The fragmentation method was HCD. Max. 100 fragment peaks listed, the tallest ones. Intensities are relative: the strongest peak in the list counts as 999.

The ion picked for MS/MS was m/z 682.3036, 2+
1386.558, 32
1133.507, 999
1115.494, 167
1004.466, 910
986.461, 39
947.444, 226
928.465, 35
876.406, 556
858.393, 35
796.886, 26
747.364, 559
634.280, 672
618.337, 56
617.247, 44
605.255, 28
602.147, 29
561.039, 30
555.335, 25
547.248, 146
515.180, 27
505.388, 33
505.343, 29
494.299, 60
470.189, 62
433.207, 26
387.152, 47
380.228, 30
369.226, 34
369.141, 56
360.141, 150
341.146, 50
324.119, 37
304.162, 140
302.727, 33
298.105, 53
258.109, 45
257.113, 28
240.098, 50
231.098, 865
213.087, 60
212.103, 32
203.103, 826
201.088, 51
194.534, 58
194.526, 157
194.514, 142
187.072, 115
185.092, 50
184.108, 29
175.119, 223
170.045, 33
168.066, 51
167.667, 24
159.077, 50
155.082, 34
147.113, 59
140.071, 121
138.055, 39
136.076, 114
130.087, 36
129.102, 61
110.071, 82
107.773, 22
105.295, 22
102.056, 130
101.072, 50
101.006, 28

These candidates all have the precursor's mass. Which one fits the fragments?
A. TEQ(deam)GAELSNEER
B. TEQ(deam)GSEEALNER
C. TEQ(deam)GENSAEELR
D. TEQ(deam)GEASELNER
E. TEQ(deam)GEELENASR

Answer: A

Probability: 99%
Peaks accounted for: immonium E 102.056 | Q(deam)G-CO internal 159.077 | y1 175.119 | Q(deam)G internal 187.072 | AE internal 201.088 | a2 203.103 | b2-H2O 213.087 | b2 231.098 | Q(deam)GA internal 258.109 | y2 304.162 | b3 360.141 | EQ(deam)GA internal 387.152 | y3 433.207 | b5-H2O 470.189 | y4 547.248 | b6 617.247 | y5 634.280 | y6 747.364 | y7-H2O 858.393 | y7 876.406 | y8 947.444 | y9-H2O 986.461 | y9 1004.466 | y10-H2O 1115.494 | y10 1133.507